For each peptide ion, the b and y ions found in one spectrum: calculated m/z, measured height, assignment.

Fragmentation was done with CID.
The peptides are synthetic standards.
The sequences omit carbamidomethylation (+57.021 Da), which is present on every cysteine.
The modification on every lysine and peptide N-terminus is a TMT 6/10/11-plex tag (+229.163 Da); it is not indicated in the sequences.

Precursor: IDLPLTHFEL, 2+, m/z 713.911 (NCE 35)
{343.254, 2%}(b1) {408.213, 1%}(y3) {458.281, 13%}(b2) {510.308, 39%}(b7^2)
{545.272, 6%}(y4) {571.365, 7%}(b3) {583.842, 46%}(b8^2) {646.320, 5%}(y5)
{648.363, 100%}(b9^2) {668.418, 1%}(b4) {781.502, 11%}(b5) {856.456, 4%}(y7)
{882.550, 23%}(b6) {969.540, 7%}(y8) {1019.609, 5%}(b7) {1084.567, 2%}(y9)

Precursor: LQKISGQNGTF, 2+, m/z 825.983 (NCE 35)
{343.254, 6%}(b1) {471.313, 15%}(b2) {514.847, 11%}(b5^2) {543.358, 6%}(b6^2)
{566.257, 1%}(y5) {590.830, 1%}(y9^2) {607.387, 25%}(b7^2) {623.278, 3%}(y6)
{654.859, 1%}(y10^2) {664.409, 37%}(b8^2) {692.919, 31%}(b9^2) {710.310, 6%}(y7)
{743.443, 100%}(b10^2) {828.571, 4%}(b3) {941.655, 18%}(b4) {1028.687, 10%}(b5)
{1085.708, 5%}(b6) {1180.652, 6%}(y9) {1213.767, 7%}(b7) {1308.711, 8%}(y10)
{1327.810, 2%}(b8)

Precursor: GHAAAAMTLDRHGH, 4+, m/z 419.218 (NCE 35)
{213.098, 25%}(y2) {248.147, 58%}(b3^2) {253.633, 8%}(y4^2) {283.666, 42%}(b4^2)
{319.185, 33%}(b5^2) {354.703, 17%}(b6^2) {367.688, 42%}(y6^2) {424.251, 25%}(b2)
{470.747, 8%}(b8^2) {483.732, 25%}(y8^2) {487.924, 17%}(b12^3) {506.258, 42%}(y4)
{506.931, 50%}(b13^3) {519.251, 25%}(y9^2) {554.769, 100%}(y10^2) {584.803, 8%}(b10^2)
{590.288, 50%}(y11^2) {625.807, 17%}(y12^2)

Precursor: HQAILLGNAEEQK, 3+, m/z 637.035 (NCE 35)
{248.147, 3%}(b2^2) {252.671, 1%}(y2^2) {283.666, 9%}(b3^2) {317.192, 2%}(y3^2)
{340.208, 28%}(b4^2) {367.229, 3%}(b1) {376.276, 52%}(y1) {381.713, 2%}(y4^2)
{396.750, 57%}(b5^2) {417.232, 3%}(y5^2) {453.292, 30%}(b6^2) {474.253, 7%}(y6^2)
{481.803, 17%}(b7^2) {495.288, 3%}(b2) {502.764, 13%}(y7^2) {504.334, 61%}(y2)
{538.824, 33%}(b8^2) {559.306, 11%}(y8^2) {566.325, 12%}(b3) {574.343, 97%}(b9^2)
{615.848, 40%}(y9^2) {638.864, 2%}(b10^2) {672.390, 1%}(y10^2) {679.409, 23%}(b4)
{703.385, 100%}(b11^2) {762.419, 57%}(y4) {767.415, 82%}(b12^2) {792.493, 25%}(b5)
{833.457, 13%}(y5) {905.577, 23%}(b6) {947.500, 8%}(y6) {962.598, 10%}(b7)
{1004.521, 17%}(y7) {1076.641, 3%}(b8) {1117.605, 3%}(y8) {1147.678, 3%}(b9)
{1276.721, 1%}(b10)

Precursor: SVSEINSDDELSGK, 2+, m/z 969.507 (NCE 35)
{317.202, 13%}(b1) {376.276, 9%}(y1) {416.271, 19%}(b2) {433.297, 22%}(y2)
{503.303, 17%}(b3) {520.329, 33%}(y3) {632.345, 76%}(b4) {633.413, 43%}(y4)
{745.429, 49%}(b5) {761.875, 6%}(y12^2) {762.456, 94%}(y5) {859.472, 36%}(b6)
{877.483, 92%}(y6) {946.504, 18%}(b7) {992.510, 14%}(y7) {1061.531, 80%}(b8)
{1079.542, 35%}(y8) {1176.558, 100%}(b9) {1193.585, 61%}(y9) {1305.601, 37%}(b10)
{1306.669, 51%}(y10) {1418.685, 25%}(b11) {1435.711, 14%}(y11) {1505.717, 15%}(b12)
{1522.743, 41%}(y12) {1562.738, 7%}(b13) {1621.812, 15%}(y13)